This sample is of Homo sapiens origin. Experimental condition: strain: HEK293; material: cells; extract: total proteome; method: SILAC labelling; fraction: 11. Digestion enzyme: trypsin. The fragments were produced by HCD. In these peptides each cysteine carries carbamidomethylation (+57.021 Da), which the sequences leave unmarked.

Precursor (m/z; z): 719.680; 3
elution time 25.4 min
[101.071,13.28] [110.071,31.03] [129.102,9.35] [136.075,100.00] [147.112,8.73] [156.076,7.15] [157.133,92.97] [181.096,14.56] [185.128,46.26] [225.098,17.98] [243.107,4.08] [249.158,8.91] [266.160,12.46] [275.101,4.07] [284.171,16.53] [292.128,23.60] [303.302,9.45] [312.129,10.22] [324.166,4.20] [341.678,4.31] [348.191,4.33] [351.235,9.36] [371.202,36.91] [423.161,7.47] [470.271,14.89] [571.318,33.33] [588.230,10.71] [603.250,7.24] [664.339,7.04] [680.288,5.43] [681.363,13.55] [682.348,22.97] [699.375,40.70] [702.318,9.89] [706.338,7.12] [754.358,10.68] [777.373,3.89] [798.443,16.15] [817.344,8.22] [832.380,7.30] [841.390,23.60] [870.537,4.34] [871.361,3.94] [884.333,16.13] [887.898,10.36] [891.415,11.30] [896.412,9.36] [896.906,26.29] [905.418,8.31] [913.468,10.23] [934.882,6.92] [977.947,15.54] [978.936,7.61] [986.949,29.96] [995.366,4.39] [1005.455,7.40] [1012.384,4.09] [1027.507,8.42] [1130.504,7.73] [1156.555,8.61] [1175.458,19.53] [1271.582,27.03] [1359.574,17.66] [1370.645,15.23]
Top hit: ALYQSSHVDENDVQTVSHK [90%]
Modified residues: none
Elemental formula: C91H141N27O34
Share of listed intensity explained: 79%
Source protein: Trinucleotide repeat-containing gene 18 protein (TNRC18, O15417)
Location: 2902-2920
Observed mass: 2156.018 Da
Order taken from the database: A1-L2
Peak labels:
101.071 imm. Q
110.071 imm. H
129.102 y1-18
136.075 imm. Y
147.112 y1
157.133 a2
185.128 b2
225.098 int SH
266.160 y2-18
284.171 y2
292.128 int YQ
312.129 int SSH
324.166 int SHV
341.678 y6-17^2
348.191 b3
371.202 y3
470.271 y4
571.318 y5
680.288 b12^2
681.363 y6-18
682.348 y6-17
699.375 y6
754.358 y13^2
798.443 y7
832.380 y15-18^2
841.390 y15^2
896.412 y16-18^2
896.906 y16-17^2
905.418 y16^2
913.468 y8
977.947 y17-18^2
986.949 y17^2
1027.507 y9
1130.504 b10
1156.555 y10
1271.582 y11
1359.574 b12
1370.645 y12